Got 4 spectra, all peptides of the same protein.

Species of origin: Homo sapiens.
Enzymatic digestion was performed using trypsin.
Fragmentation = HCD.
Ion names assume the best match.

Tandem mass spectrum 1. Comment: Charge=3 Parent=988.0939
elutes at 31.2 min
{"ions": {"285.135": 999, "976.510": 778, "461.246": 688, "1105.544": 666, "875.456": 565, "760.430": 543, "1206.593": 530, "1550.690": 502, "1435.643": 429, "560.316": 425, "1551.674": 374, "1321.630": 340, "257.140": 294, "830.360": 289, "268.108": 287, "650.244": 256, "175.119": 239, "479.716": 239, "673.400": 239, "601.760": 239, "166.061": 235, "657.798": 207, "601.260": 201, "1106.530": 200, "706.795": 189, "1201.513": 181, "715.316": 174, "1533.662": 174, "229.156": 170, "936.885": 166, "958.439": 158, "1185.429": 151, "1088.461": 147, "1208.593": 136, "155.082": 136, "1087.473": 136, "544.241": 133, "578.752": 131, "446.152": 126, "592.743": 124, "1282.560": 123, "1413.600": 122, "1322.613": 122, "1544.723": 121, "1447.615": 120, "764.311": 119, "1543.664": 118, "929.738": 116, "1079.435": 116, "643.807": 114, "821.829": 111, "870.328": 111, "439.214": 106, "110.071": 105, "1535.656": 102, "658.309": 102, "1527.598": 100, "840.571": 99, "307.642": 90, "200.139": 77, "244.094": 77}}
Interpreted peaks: 110.071 = imm(H); 175.119 = y1; 244.094 = internal-EN; 257.140 = a2; 285.135 = b2; 446.152 = internal-DNDT; 461.246 = y4; 479.716 = b10-H3PO4 2+; 544.241 = b11-H3PO4 2+; 560.316 = y5; 601.260 = b12-H3PO4 2+; 601.760 = b12-H3PO4 2+ 13C; 650.244 = b12 2+; 657.798 = b13-H3PO4 2+; 673.400 = y6; 706.795 = b13 2+; 715.316 = b14-H3PO4 2+; 760.430 = y7; 764.311 = b14 2+; 830.360 = b9-H3PO4; 870.328 = b16-NH3 2+; 875.456 = y8; 958.439 = b10-H3PO4; 976.510 = y9; 1087.473 = b11-H3PO4; 1105.544 = y10; 1185.429 = b11; 1201.513 = b12-H3PO4; 1206.593 = y11; 1321.630 = y12; 1435.643 = y13; 1527.598 = b14; 1533.662 = y14-NH3; 1543.664 = b15-H3PO4; 1550.690 = y14
Candidates:
1. FHPHAGGGS[Phospho]QENLDNDTETDSLVSAQR	0.99

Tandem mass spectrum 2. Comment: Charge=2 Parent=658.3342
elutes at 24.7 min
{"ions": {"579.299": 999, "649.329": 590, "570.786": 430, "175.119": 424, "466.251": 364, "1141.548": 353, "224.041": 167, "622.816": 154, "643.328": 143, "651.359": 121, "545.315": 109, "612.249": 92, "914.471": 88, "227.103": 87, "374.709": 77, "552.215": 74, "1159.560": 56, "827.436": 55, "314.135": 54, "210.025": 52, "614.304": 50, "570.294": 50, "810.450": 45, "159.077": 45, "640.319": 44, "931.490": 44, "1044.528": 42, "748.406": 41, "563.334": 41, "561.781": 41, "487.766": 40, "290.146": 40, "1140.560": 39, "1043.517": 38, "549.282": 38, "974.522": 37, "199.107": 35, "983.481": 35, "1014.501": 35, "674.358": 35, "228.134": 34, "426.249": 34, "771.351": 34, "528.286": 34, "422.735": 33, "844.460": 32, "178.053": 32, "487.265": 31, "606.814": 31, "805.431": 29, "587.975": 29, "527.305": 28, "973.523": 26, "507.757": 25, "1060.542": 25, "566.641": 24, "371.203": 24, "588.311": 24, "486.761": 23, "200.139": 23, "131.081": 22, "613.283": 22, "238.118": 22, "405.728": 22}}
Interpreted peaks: 131.081 = a2; 159.077 = b2; 175.119 = y1; 199.107 = internal-PE-CO; 227.103 = internal-PE; 228.134 = a3; 238.118 = b3-H2O; 290.146 = y2; 314.135 = internal-SPE; 371.203 = internal-VRD; 422.735 = y7 2+; 466.251 = y8 2+; 527.305 = y4-H2O; 528.286 = y4-NH3; 545.315 = y4; 570.294 = y10-H2O 2+; 570.786 = y10-NH3 2+; 579.299 = y10 2+; 613.283 = internal-PESGLE; 614.304 = y11-NH3 2+; 622.816 = y11 2+; 649.329 = precursor-H2O 2+; 674.358 = y5; 771.351 = b8; 827.436 = y7-NH3; 844.460 = y7; 914.471 = y8-NH3; 931.490 = y8; 1043.517 = y9-NH3; 1044.528 = y9-NH3 13C; 1060.542 = y9; 1140.560 = y10-NH3; 1141.548 = b11
Candidates:
1. ASPESGLEVRDR	0.99

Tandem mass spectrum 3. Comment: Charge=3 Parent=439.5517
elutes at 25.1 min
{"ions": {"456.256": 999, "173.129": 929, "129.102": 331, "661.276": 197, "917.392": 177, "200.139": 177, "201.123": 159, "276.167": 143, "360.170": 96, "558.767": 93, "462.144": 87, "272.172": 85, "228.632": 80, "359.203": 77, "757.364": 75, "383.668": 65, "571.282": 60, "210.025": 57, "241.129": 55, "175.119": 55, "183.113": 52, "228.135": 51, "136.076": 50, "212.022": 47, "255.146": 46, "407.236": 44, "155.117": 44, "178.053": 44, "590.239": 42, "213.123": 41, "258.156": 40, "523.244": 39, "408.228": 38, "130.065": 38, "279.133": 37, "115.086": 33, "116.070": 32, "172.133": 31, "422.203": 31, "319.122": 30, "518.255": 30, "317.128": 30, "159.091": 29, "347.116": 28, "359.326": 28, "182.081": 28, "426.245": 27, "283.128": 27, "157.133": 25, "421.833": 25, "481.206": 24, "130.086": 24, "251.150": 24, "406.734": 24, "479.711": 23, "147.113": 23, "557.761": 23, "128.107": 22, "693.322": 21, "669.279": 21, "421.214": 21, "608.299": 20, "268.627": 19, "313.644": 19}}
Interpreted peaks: 159.091 = imm(W); 173.129 = a2; 175.119 = y1; 183.113 = b2-H2O; 200.139 = internal-AK; 201.123 = b2; 228.632 = y4 2+; 255.146 = y2-NH3; 272.172 = y2; 319.122 = internal-C[Carbamidomethyl]W-CO; 347.116 = internal-C[Carbamidomethyl]W; 359.203 = y3; 360.170 = internal-AKC[Carbamidomethyl]; 456.256 = y4; 462.144 = internal-C[Carbamidomethyl]WD; 523.244 = b9 2+; 558.767 = y9 2+; 571.282 = y5; 590.239 = internal-KC[Carbamidomethyl]WD; 608.299 = y10 2+; 757.364 = y6; 917.392 = y7
Candidates:
1. TVAKC[Carbamidomethyl]WDPSPR	0.99

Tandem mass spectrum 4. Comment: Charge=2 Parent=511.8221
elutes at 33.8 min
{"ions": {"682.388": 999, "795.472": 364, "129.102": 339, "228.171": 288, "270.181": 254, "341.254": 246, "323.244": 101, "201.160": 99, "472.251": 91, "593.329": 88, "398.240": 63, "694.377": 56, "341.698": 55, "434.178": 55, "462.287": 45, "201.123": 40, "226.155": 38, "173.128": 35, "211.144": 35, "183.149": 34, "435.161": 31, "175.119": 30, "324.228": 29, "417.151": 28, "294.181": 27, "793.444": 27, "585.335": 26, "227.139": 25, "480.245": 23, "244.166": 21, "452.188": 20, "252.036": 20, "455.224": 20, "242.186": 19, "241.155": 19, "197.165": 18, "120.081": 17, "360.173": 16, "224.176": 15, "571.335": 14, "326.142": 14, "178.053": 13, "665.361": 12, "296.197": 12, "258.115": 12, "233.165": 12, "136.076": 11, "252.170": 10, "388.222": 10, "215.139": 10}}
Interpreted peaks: 175.119 = y1; 211.144 = b2-NH3; 228.171 = b2; 242.186 = internal-KL; 323.244 = b3-H2O; 324.228 = b3-NH3; 341.254 = b3; 341.698 = y6 2+; 398.240 = y7 2+; 455.224 = y4-NH3; 462.287 = y8 2+; 472.251 = y4; 585.335 = y5; 665.361 = y6-NH3; 682.388 = y6; 795.472 = y7
Candidates:
1. VKLPLPAER	0.99

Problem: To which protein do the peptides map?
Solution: Segment polarity protein dishevelled homolog DVL-3 (DVL3, Q92997).

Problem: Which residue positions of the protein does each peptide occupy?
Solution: VKLPLPAER (19-27), FHPHAGGGSQENLDNDTETDSLVSAQR (117-143), TVAKCWDPSPR (332-342), ASPESGLEVRDR (420-431).

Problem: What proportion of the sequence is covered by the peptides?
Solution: The peptides cover 59 of the 716 residues, i.e. 8%.